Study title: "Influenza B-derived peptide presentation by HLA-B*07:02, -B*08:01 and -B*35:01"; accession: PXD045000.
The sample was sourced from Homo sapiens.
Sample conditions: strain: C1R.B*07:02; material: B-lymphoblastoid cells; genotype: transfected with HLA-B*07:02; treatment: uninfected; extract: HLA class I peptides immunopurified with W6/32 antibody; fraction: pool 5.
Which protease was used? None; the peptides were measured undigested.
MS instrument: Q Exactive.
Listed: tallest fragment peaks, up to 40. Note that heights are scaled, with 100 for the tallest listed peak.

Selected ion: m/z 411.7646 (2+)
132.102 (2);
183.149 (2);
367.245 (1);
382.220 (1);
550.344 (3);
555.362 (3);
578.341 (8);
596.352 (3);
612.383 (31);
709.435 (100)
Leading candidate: LPRPNLL, probability 0.65 / LPGPRGLL, probability 0.20 / IPGARPVL, probability 0.05
The fragments do not clearly separate these candidates.
Neutral mass: 821.515 Da
Ion assignments (best match): {"y1": 132.102, "a2": 183.149, "b3": 367.245, "a5": 550.344, "b5": 578.341, "y5": 612.383, "y6": 709.435}